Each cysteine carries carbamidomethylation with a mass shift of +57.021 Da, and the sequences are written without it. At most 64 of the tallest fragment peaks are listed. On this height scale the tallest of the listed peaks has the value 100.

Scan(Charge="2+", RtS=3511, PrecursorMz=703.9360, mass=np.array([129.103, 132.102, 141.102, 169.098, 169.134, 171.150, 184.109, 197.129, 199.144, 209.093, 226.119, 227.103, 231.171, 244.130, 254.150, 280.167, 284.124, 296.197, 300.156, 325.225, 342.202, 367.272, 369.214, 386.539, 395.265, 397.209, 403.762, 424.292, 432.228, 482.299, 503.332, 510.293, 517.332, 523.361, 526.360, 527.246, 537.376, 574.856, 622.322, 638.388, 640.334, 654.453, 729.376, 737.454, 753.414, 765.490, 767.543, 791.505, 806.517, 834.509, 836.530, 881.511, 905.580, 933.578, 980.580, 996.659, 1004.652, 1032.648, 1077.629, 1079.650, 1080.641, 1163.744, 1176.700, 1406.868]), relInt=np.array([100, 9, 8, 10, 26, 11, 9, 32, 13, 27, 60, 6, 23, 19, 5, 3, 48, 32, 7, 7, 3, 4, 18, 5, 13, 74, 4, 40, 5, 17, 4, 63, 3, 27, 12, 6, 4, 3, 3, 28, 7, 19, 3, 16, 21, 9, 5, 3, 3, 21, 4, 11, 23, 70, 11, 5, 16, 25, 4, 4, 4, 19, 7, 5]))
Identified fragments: y1 (132.10), y2 (231.17), y5 (526.36), y6 (654.45), y7 (767.54), y11 (1163.74), b2 (244.13), b5 (527.25), b6 (640.33), b7 (753.41), b8 (881.51), b10 (1077.63), b11 (1176.70), b12²⁺ (638.39), b2-H2O (226.12), b2-NH3 (227.10), b6-H2O (622.32), precursor (1406.87), int. PAD (284.12), int. PVV (296.20), int. ADL (300.16), int. KPV (325.23), int. DLI (342.20), int. PVVV (395.27), int. PADL (397.21), int. KPVV (424.29), int. PADLI (510.29)
First choice: DKPADLIKPVVVI
Estimated confidence: secure, 99%
Modifications: none
Elemental formula: C66H115N15O18
Calculated mass: 1405.8545 Da
Matched intensity: 50%
Bond coverage: 8 of 12
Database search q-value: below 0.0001
From protein: NAD(P)-dependent alcohol dehydrogenase (adh, A0A0B7H1Q9)
Location: 339-351

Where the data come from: Sample conditions: organism: Treponema phagedenis; material: cell pellet. Proteins were cut into peptides with trypsin. Instrument of acquisition: Q Exactive.